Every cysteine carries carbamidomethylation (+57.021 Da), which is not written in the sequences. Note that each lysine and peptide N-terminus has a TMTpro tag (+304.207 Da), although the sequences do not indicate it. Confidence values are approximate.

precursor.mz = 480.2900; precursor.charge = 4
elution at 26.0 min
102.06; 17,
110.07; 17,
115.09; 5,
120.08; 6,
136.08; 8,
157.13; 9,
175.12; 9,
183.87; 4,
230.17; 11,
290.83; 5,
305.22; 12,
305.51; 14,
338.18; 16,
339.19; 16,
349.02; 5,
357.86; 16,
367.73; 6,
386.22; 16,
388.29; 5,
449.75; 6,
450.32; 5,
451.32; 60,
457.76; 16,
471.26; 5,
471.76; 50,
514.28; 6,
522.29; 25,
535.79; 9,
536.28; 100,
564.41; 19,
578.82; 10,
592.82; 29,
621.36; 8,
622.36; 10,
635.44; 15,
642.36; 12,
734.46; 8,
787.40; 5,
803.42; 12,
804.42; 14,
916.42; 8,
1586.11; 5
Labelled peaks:
mz,ion
451.32,y1
564.41,y2
635.44,y3
471.76,b5^2+
536.28,b6^2+
357.86,b6^3+
592.82,b7^2+
642.36,b8^2+
102.06,imm(E)
110.07,imm(H)
305.22,cleaved tag
Hits: {"NRETHEIVALK": "almost certain"}
Modifications: only the fixed ones; Precursor error: +0.8 ppm; Share of listed intensity explained: 55%; Bond coverage: 6 of 10; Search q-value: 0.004; Protein: Cyclin-dependent kinase 5 (Cdk5, P49615); Organism: Mus musculus

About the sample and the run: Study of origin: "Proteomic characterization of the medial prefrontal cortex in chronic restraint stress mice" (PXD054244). The origin of the sample is Mus musculus. The sample: material: medial prefrontal cortex. Protease used: trypsin. Analysis was carried out on Orbitrap Fusion Lumos.